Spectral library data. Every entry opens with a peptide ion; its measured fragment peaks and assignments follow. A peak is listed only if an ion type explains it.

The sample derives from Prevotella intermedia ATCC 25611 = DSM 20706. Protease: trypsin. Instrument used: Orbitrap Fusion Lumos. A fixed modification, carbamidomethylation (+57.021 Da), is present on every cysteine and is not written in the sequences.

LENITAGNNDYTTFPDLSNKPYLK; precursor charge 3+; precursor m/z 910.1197
1174.645 (1000) = y10
357.177 (733) = b3
243.134 (543) = b2
520.313 (516) = y4
215.139 (420) = a2
200.139 (295) = internal-NI-CO
655.341 (274) = internal-PDLSNK
1321.715 (241) = y11
962.566 (214) = y8
1422.763 (199) = y12
120.080 (194) = Imm-F
136.075 (167) = Imm-Y
442.266 (164) = a4
1523.807 (164) = y13
849.483 (154) = y7
244.093 (144) = internal-EN
129.102 (130) = y1-H2O
228.134 (125) = internal-NI
587.828 (123) = y10++
213.087 (116) = internal-PD
261.124 (107) = internal-PY
1130.049 (107) = y20++
648.408 (96) = y5
401.142 (92) = internal-GNND
260.197 (90) = y2
329.182 (86) = a3
374.207 (85) = internal-PYL
1077.594 (84) = y9
326.171 (81) = internal-PDL
470.261 (78) = b4
1157.628 (76) = y10-NH3
1156.633 (70) = y10-H2O
762.451 (68) = y6
147.113 (68) = y1
527.247 (63) = internal-PDLSN
226.082 (62) = internal-EN-H2O
413.204 (61) = internal-PDLS
1686.866 (58) = y14
1044.008 (58) = y18++
703.378 (52) = y12-NH3++
185.092 (52) = internal-PD-CO
571.308 (46) = b5
339.167 (45) = b3-H2O
130.086 (45) = y1-NH3
661.362 (44) = y11++
Reliability: 99%

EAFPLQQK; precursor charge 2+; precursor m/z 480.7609
120.080 (1000) = Imm-F
613.366 (555) = y5
307.187 (366) = y5++
129.102 (226) = y1-H2O
86.096 (226) = Imm-L/I
201.087 (212) = b2
173.092 (204) = a2
516.313 (151) = y4
339.203 (122) = internal-PLQ
147.112 (119) = y1
183.076 (113) = b2-H2O
385.219 (111) = y3-H2O
84.080 (99) = Imm-K-NH3
760.433 (95) = y6
386.203 (93) = y3-NH3
403.229 (80) = y3
258.145 (73) = y2-NH3
130.086 (64) = y1-NH3
467.261 (64) = internal-PLQQ
102.054 (63) = a1
183.149 (60) = internal-PL-CO
211.144 (56) = internal-PL
380.721 (54) = y6++
275.171 (52) = y2
101.070 (41) = Imm-Q
596.339 (39) = y5-NH3
257.161 (33) = y2-H2O
84.044 (30) = Imm-E-H2O
Reliability: 99%

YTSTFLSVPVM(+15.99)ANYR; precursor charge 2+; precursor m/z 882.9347
802.425 (1000) = y7-CH4SO
866.423 (750) = y7
988.527 (516) = y9-CH4SO
1052.526 (394) = y9
136.076 (270) = Imm-Y
175.119 (221) = y1
901.493 (194) = y8-CH4SO
265.119 (180) = b2
965.500 (154) = y8
120.081 (153) = Imm-F
1165.611 (148) = y10
318.146 (145) = internal-STF-H2O
247.108 (128) = b2-H2O
237.124 (115) = a2
435.191 (98) = b4-H2O
1248.682 (95) = y11-CH4SO
1436.758 (85) = y13-CH4SO
334.140 (77) = b3-H2O
362.208 (70) = internal-TFL
336.156 (68) = internal-STF
523.264 (68) = y4
849.400 (60) = y7-NH3
Reliability: 99%

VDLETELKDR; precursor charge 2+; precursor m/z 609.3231
761.416 (1000) = y6
890.458 (594) = y7
502.275 (580) = y8++
559.789 (417) = y9++
1003.543 (402) = y8
215.103 (401) = b2
86.096 (328) = Imm-L/I
1118.570 (321) = y9
531.325 (316) = y4
660.368 (268) = y5
175.119 (254) = y1
328.187 (227) = b3
381.212 (195) = y6++
187.108 (193) = a2
201.123 (185) = internal-DL-CO
243.134 (172) = internal-LE
436.727 (150) = y7-H2O++
872.449 (138) = y7-H2O
418.241 (137) = y3
215.139 (127) = internal-LE-CO
229.118 (119) = internal-DL
445.733 (109) = y7++
290.146 (105) = y2
493.271 (98) = y8-H2O++
550.784 (95) = y9-H2O++
600.320 (94) = prec-H2O++
457.229 (82) = b4
358.162 (82) = internal-DLE
231.097 (59) = internal-ET
Reliability: 99%

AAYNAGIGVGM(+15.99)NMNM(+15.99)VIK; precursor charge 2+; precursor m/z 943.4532
1161.576 (1000) = y11-CH4SO
136.076 (925) = Imm-Y
1005.488 (762) = y9-CH4SO
1225.575 (473) = y11
129.102 (414) = y1-H2O
1331.685 (359) = y13-CH4SO
1069.488 (325) = y9
491.227 (325) = b5
349.151 (281) = internal-AYN
147.113 (257) = y1
243.109 (255) = internal-NAG
420.188 (238) = b4
531.221 (235) = b6-NH3
865.428 (186) = y7
1104.547 (170) = y10-CH4SO
361.151 (169) = internal-NM(+15.99)V
130.086 (158) = y1-NH3
644.307 (156) = b7-NH3
356.194 (144) = internal-NAGI
620.346 (137) = y5
548.246 (136) = b6
306.144 (130) = b3
474.197 (130) = b5-NH3
506.300 (122) = y4
260.197 (120) = y2
474.235 (113) = internal-NM(+15.99)VI
1395.676 (109) = y13
Reliability: 95%